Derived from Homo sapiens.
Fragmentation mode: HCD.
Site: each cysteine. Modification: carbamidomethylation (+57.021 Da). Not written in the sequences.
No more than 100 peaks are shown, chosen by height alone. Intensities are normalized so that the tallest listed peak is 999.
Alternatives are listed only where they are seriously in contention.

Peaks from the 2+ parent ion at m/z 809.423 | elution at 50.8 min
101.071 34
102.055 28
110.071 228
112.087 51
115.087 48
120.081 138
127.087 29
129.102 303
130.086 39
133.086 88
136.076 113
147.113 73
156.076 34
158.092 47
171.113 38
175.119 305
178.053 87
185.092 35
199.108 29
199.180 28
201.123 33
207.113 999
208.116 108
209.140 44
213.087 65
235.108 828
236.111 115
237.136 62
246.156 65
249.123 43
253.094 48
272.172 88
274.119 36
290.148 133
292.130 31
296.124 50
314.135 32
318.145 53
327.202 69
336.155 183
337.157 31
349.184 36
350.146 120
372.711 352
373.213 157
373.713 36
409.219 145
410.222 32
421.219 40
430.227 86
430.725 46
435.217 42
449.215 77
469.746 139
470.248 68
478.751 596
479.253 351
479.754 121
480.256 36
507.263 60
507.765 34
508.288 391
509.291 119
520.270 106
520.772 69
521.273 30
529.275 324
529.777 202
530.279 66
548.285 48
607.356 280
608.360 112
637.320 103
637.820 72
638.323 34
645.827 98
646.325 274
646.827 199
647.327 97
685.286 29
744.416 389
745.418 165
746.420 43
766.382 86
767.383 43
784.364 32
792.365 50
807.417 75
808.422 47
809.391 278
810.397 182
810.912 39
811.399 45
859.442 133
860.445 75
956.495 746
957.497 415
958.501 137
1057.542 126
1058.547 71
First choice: [+42.0106]-RKSFTPDHVVYAR [90%]
Modified residues: acetylation on the N-terminus | Matched intensity: 82% | Bonds covered: 10 of 12 | Protein match: Caveolae-associated protein 1 (CAVIN1, Q6NZI2) | Location: 298-310 | Protein's organism: Homo sapiens
Explained peaks: 110.071 H immonium, 112.087 R-NH3 immonium, 120.081 F immonium, 136.076 Y immonium, 158.092 y1-NH3, 171.113 int(TP-CO), 175.119 y1, 185.092 int(PD-CO), 199.108 int(TP), 207.113 int(SF-CO), 208.116 int(SF-CO) isotope, 209.140 int(HV-CO), 213.087 int(PD), 235.108 int(SF), 236.111 int(SF) isotope, 237.136 int(HV), 246.156 y2, 249.123 int(FT), 253.094 int(DH), 296.124 int(TPD-H2O), 314.135 int(TPD), 318.145 int(SFT-H2O), 336.155 int(SFT), 337.157 int(SFT) isotope, 350.146 int(PDH), 372.711 y6 2+, 373.213 y6 2+ isotope, 373.713 y6 2+ 2nd isotope, 409.219 y3, 410.222 y3 isotope, 421.219 y7-H2O 2+, 430.227 y7 2+, 430.725 y7 2+ isotope, 449.215 int(PDHV), 469.746 y8-H2O 2+, 470.248 y8-H2O 2+ isotope, 478.751 y8 2+, 479.253 y8 2+ isotope, 479.754 y8 2+ 2nd isotope, 480.256 y8 2+ 3rd isotope, 508.288 y4, 509.291 y4 isotope, 520.270 y9-H2O 2+, 520.772 y9-H2O 2+ isotope, 521.273 y9-H2O 2+ 2nd isotope, 529.275 y9 2+, 529.777 y9 2+ isotope, 530.279 y9 2+ 2nd isotope, 548.285 int(PDHVV), 607.356 y5, 608.360 y5 isotope, 637.320 y11-H2O 2+, 637.820 y11-H2O 2+ isotope, 638.323 y11-H2O 2+ 2nd isotope, 646.325 y11 2+, 646.827 y11 2+ isotope, 647.327 y11 2+ 2nd isotope, 744.416 y6, 745.418 y6 isotope, 746.420 y6 2nd isotope, 859.442 y7, 860.445 y7 isotope, 956.495 y8, 957.497 y8 isotope, 958.501 y8 2nd isotope, 1057.542 y9, 1058.547 y9 isotope